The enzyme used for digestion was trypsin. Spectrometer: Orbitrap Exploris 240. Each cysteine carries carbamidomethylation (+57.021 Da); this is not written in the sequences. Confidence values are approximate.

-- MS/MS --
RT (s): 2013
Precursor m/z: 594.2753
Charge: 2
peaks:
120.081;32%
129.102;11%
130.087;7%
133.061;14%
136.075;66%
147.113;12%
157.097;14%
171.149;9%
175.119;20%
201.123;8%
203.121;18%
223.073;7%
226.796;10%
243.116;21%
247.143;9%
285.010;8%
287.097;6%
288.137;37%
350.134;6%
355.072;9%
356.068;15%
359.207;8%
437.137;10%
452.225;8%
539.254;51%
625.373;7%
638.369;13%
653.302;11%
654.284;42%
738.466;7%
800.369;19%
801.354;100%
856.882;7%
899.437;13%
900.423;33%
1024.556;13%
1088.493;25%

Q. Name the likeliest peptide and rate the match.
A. VGMVFN(deam)SYGGR
Match confidence: 99%

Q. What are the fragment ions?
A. 801.35 -> y7; 136.08 -> immonium Y; 539.25 -> y5; 654.28 -> y6; 288.14 -> b3; 900.42 -> y8; 120.08 -> immonium F; 1088.49 -> y10; 175.12 -> y1; 157.10 -> b2; 129.10 -> a2; 247.14 -> VF internal; 452.23 -> y4; 350.13 -> FN(deam)S internal

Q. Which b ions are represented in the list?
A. b2 and b3.

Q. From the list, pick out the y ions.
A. y1, y4, y5, y6, y7, y8 and y10.

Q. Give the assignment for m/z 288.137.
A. The ion observed at m/z 288.137 is b3. It represents the first 3 residues (VGM), charge 1+.